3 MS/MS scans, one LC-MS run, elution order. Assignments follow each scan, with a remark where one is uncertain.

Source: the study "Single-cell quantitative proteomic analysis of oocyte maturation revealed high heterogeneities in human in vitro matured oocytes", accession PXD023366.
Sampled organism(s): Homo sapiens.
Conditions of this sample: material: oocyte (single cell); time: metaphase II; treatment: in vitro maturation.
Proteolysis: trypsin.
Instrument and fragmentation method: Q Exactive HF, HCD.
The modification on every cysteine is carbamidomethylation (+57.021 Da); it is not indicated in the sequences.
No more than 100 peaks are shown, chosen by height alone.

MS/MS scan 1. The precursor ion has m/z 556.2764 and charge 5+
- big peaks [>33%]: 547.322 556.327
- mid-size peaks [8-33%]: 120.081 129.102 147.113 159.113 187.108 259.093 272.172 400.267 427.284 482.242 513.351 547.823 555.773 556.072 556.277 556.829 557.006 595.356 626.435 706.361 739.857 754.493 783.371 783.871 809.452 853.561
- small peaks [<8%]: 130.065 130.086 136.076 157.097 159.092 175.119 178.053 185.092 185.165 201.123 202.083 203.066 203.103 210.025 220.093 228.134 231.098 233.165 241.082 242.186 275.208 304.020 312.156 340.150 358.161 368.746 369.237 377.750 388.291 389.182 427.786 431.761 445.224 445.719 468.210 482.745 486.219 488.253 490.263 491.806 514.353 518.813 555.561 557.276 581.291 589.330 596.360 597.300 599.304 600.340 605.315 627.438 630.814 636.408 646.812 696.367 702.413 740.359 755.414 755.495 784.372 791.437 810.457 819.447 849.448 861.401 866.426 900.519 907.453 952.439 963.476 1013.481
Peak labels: no ion series assigned
Plausible peptides: unidentified

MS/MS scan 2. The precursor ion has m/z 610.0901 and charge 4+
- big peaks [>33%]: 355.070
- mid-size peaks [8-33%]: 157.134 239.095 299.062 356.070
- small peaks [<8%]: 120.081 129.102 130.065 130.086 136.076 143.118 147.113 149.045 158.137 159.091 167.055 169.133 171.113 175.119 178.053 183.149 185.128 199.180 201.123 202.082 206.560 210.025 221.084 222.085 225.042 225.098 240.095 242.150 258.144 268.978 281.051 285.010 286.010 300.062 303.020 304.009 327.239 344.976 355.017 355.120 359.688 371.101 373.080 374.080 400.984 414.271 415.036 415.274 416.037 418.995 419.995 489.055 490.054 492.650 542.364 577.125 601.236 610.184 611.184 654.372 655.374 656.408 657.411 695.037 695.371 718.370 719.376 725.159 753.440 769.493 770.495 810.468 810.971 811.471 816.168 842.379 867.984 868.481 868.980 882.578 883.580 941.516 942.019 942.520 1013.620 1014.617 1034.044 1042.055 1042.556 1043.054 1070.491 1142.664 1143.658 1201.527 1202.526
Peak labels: no ion series assigned
Plausible peptides: unidentified

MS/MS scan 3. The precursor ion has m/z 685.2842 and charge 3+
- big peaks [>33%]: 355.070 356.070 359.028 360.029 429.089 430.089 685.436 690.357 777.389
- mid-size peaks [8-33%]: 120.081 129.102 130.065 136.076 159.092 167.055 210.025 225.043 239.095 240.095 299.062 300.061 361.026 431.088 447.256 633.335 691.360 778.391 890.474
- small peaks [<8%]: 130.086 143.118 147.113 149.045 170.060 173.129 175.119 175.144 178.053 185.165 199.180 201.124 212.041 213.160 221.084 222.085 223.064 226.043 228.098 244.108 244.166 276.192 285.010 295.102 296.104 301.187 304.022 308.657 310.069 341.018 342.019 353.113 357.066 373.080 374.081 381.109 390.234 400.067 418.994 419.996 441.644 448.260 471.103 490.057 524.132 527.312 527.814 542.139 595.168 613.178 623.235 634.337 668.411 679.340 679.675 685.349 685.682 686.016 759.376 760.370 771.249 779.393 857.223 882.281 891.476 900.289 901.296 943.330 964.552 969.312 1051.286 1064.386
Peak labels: no ion series assigned
Plausible peptides: no reliable match